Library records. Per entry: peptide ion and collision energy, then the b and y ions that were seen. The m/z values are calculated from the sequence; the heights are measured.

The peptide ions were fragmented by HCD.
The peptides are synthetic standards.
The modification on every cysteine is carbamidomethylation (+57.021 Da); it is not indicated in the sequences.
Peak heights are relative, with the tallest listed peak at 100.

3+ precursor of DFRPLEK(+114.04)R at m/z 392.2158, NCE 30
175.119 30 y1+
210.106 12 b3++
258.632 1 b4++
263.103 5 b2+
315.174 2 b5++
378.722 6 y5++
379.695 1 b6++
417.257 35 y2+
419.204 56 b3+
456.772 100 y6++
516.257 8 b4+
530.307 41 y7++
546.299 31 y3+
629.341 17 b5+
659.383 8 y4+
756.436 13 y5+
758.383 8 b6+

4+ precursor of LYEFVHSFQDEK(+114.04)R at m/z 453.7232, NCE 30
175.119 33 y1+
277.155 31 b2+
417.257 40 y2+
546.299 35 y3+
553.266 8 b4+
580.776 100 y8++
630.310 28 y9++
661.326 61 y4+
703.844 73 y10++
768.365 47 y11++
789.385 27 y5+
936.453 23 y6+
1023.485 45 y7+
1160.544 11 y8+

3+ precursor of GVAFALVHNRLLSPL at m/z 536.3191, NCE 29
157.097 47 b2+
228.134 13 b3+
229.155 55 y2+
316.187 21 y3+
455.251 3 b9++
475.283 9 y8++
524.817 6 y9++
533.301 4 b10++
581.359 7 y10++
589.843 4 b11++
616.877 23 y11++
646.385 5 b12++
689.901 13 b13++
690.411 37 y12++
698.456 2 y6+
725.930 100 y13++
812.499 9 y7+
949.558 18 y8+
1048.626 7 y9+
1161.710 2 y10+
1232.747 2 y11+

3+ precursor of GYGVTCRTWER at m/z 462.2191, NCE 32
175.119 9 y1+
221.092 6 b2+
278.114 3 b3+
454.214 2 y6++
490.241 4 y3+
504.738 15 y7++
554.272 7 y8++
582.783 100 y9++
591.289 3 y4+

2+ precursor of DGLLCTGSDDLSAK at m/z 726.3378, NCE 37
147.113 12 y1+
173.056 16 b2+
218.150 14 y2+
286.140 100 b3+
305.182 38 y3+
399.224 7 b4+
418.266 30 y4+
533.293 21 y5+
648.320 8 y6+
735.352 9 y7+
792.373 33 y8+
893.421 38 y9+
1053.452 29 y10+
1166.536 8 y11+

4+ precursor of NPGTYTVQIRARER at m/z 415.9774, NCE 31
175.119 35 y1+
212.103 4 b2+
343.209 9 y8+++
376.891 100 y9+++
400.746 2 y6++
431.246 76 y10+++
464.775 15 y7++
464.928 23 y11+++
483.936 52 y12+++
514.310 14 y8++
516.286 8 y13+++
531.300 2 y4+
564.833 41 y9++
646.365 33 y10++
696.889 4 y11++
725.400 9 y12++

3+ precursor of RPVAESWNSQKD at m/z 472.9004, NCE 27
134.045 8 y1+
239.119 5 y4++
254.161 13 b2+
262.140 31 y2+
277.158 5 b5++
296.140 5 y5++
320.674 10 b6++
353.230 26 b3+
389.180 5 y6++
390.198 9 y3+
413.714 9 b7++
424.267 41 b4+
432.696 4 y7++
470.735 6 b8++
477.230 55 y4+
514.251 7 b9++
553.309 71 b5+
591.273 81 y5+
640.341 100 b6+
777.353 11 y6+
826.421 18 b7+
864.385 10 y7+
940.464 4 b8+
993.427 2 y8+
1155.554 2 b10+

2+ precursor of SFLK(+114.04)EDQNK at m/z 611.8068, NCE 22
147.113 12 y1+
235.108 44 b2+
261.156 19 y2+
348.192 17 b3+
389.214 12 y3+
438.215 20 y6++
494.757 100 y7++
568.291 17 y8++
590.330 33 b4+
633.284 38 y5+
719.372 17 b5+
834.399 24 b6+
875.422 71 y6+
962.458 10 b7+
988.506 42 y7+
1076.501 10 b8+

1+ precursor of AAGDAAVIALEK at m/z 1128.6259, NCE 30
147.113 5 y1+
276.155 11 y2+
315.130 29 b4+
386.167 33 b5+
389.239 12 y3+
457.204 77 b6+
460.277 67 y4+
556.273 100 b7+
573.361 67 y5+
669.357 64 b8+
672.429 24 y6+
740.394 54 b9+
743.466 11 y7+
814.503 21 y8+
853.478 15 b10+
982.520 7 b11+
986.552 7 y10+

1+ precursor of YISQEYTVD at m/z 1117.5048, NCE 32
233.113 18 y2+
277.155 100 b2+
364.187 45 b3+
492.245 29 b4+
497.224 9 y4+
621.288 96 b5+
784.351 16 b6+

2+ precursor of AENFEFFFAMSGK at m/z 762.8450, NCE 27
147.113 6 y1+
201.087 38 b2+
204.134 11 y2+
291.166 33 y3+
315.130 44 b3+
422.207 20 y4+
462.198 16 b4+
493.244 28 y5+
591.241 8 b5+
640.312 40 y6+
662.805 7 y11++
738.309 5 b6+
787.381 60 y7+
885.378 2 b7+
934.449 100 y8+
1032.446 1 b8+
1063.492 89 y9+
1103.483 2 b9+
1210.560 45 y10+
1324.603 36 y11+